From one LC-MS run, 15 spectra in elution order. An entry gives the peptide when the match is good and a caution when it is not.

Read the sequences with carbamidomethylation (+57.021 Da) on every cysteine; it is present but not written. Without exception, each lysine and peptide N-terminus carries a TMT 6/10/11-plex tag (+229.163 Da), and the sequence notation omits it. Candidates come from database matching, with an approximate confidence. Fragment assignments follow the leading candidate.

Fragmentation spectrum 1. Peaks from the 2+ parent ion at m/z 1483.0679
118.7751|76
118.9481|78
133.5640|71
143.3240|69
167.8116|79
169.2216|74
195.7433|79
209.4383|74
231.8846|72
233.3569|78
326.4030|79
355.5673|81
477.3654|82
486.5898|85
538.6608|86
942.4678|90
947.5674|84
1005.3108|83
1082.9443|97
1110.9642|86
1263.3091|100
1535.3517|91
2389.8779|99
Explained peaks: -
Suggested sequence: unassigned

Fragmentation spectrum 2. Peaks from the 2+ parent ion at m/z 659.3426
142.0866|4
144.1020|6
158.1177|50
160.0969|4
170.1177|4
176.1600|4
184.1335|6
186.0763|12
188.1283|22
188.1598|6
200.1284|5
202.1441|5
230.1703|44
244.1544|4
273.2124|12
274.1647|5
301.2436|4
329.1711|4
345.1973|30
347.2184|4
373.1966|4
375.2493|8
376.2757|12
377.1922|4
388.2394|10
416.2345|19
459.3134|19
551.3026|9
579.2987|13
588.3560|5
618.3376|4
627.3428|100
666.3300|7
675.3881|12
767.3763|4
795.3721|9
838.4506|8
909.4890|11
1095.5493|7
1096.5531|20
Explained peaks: y1 (376.2757), b1 (345.1973), b2 (416.2345), b3 (579.2987), b4 (666.3300), b5 (795.3721), y2-64 (459.3134), y3-64 (588.3560), y4-64 (675.3881), y5-64 (838.4506), y6-64 (909.4890), a2 (388.2394), a3 (551.3026), a5 (767.3763), parent-64^2+ (627.3428), tag ion (230.1703)
Suggested sequence: DAYSEM[Oxidation]K
Conf.: 90%
Modified residues: oxidation on M6
Mass error: +1.4 ppm
Backbone bonds with an ion: 6 of 6

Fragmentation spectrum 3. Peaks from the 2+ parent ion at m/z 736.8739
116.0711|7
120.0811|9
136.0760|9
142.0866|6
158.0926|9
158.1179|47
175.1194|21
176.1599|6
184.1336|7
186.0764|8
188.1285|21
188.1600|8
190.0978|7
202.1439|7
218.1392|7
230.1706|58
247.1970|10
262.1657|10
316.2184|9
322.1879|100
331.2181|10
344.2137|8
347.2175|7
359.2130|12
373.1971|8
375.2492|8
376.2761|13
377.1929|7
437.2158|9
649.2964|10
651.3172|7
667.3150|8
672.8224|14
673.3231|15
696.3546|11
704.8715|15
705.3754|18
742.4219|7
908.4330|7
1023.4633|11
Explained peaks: -
Suggested sequence: unknown

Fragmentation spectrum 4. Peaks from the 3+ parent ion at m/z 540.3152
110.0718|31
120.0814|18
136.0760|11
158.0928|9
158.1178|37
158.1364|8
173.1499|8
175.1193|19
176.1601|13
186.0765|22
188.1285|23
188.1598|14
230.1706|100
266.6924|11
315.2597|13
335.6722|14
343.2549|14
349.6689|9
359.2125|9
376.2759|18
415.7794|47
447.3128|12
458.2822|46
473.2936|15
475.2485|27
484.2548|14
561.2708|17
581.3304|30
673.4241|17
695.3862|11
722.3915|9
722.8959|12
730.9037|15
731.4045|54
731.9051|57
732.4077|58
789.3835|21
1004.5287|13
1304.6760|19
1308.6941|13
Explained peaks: -
Suggested sequence: unassigned

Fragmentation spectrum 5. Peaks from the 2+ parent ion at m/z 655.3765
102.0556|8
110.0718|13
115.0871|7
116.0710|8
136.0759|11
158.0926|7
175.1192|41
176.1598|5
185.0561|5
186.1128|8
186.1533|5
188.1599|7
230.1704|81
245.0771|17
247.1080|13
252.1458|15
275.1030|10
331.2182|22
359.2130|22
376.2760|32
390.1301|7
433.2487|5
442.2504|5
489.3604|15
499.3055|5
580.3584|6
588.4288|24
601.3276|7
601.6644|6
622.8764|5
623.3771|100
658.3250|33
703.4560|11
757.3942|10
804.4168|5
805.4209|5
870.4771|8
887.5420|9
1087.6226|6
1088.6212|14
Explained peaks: y1 (376.2760), y2 (489.3604), y3 (588.4288), y4 (703.4560), b1 (359.2130), y6-64 (887.5420), b2-64 (442.2504), b4-64 (658.3250), b5-64 (757.3942), b6-64 (870.4771), a1 (331.2182), parent-64^2+ (623.3771), Imm-E (102.0556), tag ion (230.1704)
Suggested sequence: EM[Oxidation]TDVLK
Conf.: 85%
Next best: something else (15%)
Modified residues: oxidation on M2
Mass error: +1.5 ppm
Backbone bonds with an ion: 5 of 6

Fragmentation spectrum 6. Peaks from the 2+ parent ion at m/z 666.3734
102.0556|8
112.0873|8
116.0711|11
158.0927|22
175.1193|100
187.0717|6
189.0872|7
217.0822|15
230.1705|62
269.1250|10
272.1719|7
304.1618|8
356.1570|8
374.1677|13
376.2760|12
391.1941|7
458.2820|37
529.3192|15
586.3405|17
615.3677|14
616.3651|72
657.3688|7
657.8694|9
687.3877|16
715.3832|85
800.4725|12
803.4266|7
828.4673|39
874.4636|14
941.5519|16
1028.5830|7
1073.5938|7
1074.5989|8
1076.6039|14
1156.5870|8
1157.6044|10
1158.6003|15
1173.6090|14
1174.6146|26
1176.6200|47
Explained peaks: y1 (175.1193), y2 (304.1618), y3 (391.1941), b3 (586.3405), b5 (828.4673), b6 (941.5519), b7 (1028.5830), y1-17 (158.0927), y3-17 (374.1677), a5 (800.4725), parent-18^2+ (657.3688), Imm-E (102.0556), Imm-R-17 (112.0873), tag ion (230.1705), parent-18^2+ isotope (657.8694)
Suggested sequence: VQELELSER
Conf.: 50%
Next best: VEQLELSER (25%); something else (25%)

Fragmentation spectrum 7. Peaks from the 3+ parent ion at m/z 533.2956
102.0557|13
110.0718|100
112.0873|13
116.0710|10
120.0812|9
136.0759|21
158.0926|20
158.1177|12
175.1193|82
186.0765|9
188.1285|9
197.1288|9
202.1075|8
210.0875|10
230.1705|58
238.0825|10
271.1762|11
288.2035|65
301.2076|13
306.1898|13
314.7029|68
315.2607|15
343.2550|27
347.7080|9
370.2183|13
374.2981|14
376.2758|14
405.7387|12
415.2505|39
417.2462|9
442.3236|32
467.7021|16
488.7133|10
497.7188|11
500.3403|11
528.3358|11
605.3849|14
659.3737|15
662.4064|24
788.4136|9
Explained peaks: -
Suggested sequence: no peptide assigned

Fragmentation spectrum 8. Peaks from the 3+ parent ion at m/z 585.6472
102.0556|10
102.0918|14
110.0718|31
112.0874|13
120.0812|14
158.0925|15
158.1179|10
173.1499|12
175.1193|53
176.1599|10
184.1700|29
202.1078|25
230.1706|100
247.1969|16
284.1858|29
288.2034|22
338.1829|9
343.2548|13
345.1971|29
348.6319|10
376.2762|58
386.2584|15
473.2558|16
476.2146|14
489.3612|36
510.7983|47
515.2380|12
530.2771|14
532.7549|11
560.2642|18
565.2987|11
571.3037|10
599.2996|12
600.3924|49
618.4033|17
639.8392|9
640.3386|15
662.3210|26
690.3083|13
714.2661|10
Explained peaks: -
Suggested sequence: unidentified

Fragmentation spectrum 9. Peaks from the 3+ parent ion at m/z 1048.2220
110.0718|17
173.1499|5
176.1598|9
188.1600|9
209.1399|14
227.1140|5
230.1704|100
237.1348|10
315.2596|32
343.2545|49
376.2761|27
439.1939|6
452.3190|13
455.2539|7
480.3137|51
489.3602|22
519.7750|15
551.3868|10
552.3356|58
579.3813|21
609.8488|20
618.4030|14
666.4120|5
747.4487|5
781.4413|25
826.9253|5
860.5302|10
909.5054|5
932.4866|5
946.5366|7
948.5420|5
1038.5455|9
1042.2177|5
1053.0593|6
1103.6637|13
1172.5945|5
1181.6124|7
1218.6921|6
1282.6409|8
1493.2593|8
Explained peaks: -
Suggested sequence: not identified

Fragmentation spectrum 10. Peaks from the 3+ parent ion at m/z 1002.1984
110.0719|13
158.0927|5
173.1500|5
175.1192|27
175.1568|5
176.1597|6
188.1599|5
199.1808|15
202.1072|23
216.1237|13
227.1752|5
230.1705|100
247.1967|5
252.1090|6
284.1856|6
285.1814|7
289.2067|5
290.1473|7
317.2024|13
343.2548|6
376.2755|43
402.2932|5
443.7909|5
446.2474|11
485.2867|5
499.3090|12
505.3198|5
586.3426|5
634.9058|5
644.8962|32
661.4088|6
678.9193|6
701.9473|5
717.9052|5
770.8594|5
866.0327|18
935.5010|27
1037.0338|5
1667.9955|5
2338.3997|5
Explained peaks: -
Suggested sequence: unknown

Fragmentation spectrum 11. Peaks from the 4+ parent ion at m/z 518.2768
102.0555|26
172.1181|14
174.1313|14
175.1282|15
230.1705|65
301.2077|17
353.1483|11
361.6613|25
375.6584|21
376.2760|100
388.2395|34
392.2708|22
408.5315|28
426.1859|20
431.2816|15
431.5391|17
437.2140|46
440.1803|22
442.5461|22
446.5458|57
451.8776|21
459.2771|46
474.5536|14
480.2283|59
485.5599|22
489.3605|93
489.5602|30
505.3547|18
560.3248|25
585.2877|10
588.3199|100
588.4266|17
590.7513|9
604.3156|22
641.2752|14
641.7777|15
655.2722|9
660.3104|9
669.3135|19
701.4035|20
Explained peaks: -
Suggested sequence: no reliable match

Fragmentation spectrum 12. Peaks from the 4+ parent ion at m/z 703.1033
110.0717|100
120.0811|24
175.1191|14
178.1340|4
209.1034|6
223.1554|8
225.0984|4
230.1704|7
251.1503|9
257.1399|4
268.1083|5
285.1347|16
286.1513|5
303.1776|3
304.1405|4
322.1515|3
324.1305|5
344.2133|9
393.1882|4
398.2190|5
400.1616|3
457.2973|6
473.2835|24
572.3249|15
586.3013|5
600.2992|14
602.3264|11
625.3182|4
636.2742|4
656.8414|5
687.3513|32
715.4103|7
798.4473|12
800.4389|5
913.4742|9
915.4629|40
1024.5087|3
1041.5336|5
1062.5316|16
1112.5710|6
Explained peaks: y1 (175.1191), y2 (303.1776), y4 (473.2835), y5 (602.3264), y6 (715.4103), b1 (344.2133), b2 (457.2973), b3 (572.3249), b4 (687.3513), b5 (800.4389), b6 (915.4629), b7 (1062.5316), b8^2+ (600.2992), b9^2+ (656.8414), y2-17 (286.1513), y7-64 (798.4473), y8-64 (913.4742), y9-64 (1041.5336), y10-64 (1112.5710), int(HA) (209.1034), int(HL-28) (223.1554), int(SH) (225.0984), int(HL) (251.1503), int(FH-28) (257.1399), int(FH) (285.1347), int(PSH-18) (304.1405), int(PSH) (322.1515), int(PSHA) (393.1882), int(FHL) (398.2190), int(DFH) (400.1616), int(PSHAQD) (636.2742), Imm-H (110.0717), Imm-F (120.0811), tag ion (230.1704)
Suggested sequence: NLDDLDFHLPSHAQDM[Oxidation]LEGLQR
Conf.: 99%
Modified residues: oxidation on M16
Mass error: +4.9 ppm
Backbone bonds with an ion: 14 of 21

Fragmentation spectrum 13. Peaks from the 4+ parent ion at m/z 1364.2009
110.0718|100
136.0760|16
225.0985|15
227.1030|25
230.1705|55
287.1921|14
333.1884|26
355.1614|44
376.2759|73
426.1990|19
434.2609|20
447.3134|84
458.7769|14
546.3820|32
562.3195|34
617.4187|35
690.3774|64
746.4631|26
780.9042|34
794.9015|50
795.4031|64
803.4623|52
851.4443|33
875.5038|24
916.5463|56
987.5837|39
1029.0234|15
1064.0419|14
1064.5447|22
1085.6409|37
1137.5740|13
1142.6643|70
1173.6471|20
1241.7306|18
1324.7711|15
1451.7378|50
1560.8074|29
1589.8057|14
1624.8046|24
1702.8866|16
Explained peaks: -
Suggested sequence: unassigned

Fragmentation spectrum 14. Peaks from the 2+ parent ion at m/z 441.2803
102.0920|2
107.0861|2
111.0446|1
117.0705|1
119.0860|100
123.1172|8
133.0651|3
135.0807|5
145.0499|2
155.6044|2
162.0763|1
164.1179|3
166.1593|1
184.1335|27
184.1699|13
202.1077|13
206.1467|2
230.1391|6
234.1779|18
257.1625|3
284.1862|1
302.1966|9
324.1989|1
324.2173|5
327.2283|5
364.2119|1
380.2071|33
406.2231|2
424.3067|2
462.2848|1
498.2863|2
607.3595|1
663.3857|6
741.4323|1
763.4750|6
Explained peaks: -
Suggested sequence: unknown

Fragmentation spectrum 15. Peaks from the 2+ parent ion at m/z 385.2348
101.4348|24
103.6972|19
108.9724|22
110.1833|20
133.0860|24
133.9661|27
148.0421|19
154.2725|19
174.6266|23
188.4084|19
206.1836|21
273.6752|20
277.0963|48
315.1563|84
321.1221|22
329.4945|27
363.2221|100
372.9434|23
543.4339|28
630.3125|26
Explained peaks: -
Suggested sequence: unknown

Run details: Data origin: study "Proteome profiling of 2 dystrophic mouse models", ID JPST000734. The sample comes from Mus musculus. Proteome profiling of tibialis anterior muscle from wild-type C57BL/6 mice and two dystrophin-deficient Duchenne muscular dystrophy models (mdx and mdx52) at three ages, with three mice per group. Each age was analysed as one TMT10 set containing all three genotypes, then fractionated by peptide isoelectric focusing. Sample conditions: strain: C57BL/6 background; material: tibialis anterior muscle; health: mixed: healthy and Duchenne muscular dystrophy models; time: 16 weeks of age; multiplexed genotypes: wild type, mdx, mdx52 (3 mice each); fraction: IEF fraction 34. The digestion used trypsin. Spectra were recorded on Q Exactive using HCD fragmentation.